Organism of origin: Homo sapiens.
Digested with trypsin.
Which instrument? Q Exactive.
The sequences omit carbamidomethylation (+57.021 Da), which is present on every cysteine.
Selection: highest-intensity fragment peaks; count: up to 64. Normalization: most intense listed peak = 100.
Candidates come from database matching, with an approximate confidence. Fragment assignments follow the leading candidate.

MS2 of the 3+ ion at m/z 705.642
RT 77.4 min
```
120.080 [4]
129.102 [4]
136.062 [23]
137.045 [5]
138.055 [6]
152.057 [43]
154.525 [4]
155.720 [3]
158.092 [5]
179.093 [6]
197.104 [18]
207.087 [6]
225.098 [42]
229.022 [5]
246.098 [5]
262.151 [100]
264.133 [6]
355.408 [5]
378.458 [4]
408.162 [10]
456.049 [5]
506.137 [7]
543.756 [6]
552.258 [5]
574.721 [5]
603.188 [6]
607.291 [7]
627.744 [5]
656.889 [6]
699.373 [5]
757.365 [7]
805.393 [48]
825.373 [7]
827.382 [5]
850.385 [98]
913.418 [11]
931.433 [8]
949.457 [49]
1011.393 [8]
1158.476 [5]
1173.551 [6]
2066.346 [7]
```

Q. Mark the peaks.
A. y2 +SR = 262.151, y5 +VMD = 607.291, y7 +GW = 850.385, y8 +V = 949.457, y9++ +H = 543.756, y10 +S = 1173.551, y14++ = 805.393, b2 +HS = 225.098, b4 +S(ph)N = 506.137, b5 +P = 603.188, y1-NH3 = 158.092, y4-NH3++ = 246.098, b2-H2O = 207.087, b4-H3PO4 = 408.162, b9-H3PO4 = 931.433, b9-H2O = 1011.393, b10-H2O++ = 574.721, a2 = 197.104

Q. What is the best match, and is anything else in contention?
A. HSS(ph)NPPLESHVGWVMDSR (probable) or HS(ph)SNPPLESHVGWVMDSR (unlikely)